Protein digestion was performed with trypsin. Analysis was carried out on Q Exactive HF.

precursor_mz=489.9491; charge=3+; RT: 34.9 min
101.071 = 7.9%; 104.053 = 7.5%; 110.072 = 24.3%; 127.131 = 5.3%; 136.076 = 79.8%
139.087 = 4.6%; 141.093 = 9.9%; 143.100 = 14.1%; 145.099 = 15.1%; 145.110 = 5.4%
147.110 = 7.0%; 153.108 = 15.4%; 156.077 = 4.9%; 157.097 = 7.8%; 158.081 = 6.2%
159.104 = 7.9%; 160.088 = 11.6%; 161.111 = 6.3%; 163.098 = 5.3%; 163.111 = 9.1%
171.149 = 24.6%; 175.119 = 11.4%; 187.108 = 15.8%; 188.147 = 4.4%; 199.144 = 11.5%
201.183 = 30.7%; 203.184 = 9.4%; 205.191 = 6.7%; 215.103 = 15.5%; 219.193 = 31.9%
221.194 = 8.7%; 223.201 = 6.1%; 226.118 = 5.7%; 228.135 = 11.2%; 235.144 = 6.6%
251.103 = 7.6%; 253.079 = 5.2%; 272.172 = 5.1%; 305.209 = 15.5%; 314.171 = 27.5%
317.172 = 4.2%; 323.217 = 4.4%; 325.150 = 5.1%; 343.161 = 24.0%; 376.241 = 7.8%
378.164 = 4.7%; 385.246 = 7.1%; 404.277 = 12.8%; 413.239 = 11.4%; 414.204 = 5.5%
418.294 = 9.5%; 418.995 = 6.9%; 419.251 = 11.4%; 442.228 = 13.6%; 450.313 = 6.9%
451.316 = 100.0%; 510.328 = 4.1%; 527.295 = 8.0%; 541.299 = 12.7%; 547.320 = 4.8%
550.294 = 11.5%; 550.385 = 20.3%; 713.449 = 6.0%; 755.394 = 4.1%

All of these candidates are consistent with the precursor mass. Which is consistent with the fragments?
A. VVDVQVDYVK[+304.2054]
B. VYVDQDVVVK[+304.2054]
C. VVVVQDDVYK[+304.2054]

A, which is VVDVQVDYVK[+304.2054].

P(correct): 99%
Annotation: 451.316 = y1 +K[+304.2054]; 550.385 = y2 +V; 713.449 = y3 +Y; 199.144 = b2 +VV; 314.171 = b3 +D; 413.239 = b4 +V; 541.299 = b5 +Q; 755.394 = b7 +VD; 171.149 = a2; 385.246 = a4; 343.161 = internal-DVQ; 378.164 = internal-VDY; 442.228 = internal-VDVQ; 101.071 = imm. Q; 136.076 = imm. Y